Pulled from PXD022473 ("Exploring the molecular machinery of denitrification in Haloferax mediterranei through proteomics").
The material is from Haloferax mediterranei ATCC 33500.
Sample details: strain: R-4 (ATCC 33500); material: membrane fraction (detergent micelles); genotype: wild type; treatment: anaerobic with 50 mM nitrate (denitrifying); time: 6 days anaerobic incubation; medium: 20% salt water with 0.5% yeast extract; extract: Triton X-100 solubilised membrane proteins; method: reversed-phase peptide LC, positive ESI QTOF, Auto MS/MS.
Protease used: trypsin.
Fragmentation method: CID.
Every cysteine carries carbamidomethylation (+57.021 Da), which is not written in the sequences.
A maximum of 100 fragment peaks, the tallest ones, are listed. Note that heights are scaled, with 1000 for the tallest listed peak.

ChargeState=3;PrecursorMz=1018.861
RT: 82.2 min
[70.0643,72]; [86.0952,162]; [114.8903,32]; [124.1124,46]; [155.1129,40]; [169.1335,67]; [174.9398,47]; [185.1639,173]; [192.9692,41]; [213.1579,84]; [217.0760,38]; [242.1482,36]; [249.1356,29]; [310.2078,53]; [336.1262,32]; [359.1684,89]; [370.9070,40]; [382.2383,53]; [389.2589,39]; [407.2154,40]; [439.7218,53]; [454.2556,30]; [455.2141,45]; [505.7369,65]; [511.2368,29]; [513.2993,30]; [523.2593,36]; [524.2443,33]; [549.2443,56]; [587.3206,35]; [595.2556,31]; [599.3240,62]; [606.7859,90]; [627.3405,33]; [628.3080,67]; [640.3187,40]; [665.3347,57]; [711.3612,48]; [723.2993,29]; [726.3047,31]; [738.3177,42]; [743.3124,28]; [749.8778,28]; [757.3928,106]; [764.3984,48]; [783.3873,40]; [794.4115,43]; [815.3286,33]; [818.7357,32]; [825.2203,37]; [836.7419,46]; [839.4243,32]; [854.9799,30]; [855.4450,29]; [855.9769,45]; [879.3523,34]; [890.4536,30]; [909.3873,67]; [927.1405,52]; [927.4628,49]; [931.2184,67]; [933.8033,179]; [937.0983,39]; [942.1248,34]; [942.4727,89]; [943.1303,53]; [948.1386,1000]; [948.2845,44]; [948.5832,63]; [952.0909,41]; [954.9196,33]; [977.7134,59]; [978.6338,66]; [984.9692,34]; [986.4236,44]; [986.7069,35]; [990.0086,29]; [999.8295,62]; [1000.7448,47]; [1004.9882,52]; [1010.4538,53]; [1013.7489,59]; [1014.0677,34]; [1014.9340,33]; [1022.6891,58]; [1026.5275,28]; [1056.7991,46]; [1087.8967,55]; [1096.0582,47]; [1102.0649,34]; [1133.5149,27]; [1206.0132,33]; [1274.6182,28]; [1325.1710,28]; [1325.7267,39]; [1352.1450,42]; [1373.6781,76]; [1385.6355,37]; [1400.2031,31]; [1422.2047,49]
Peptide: unknown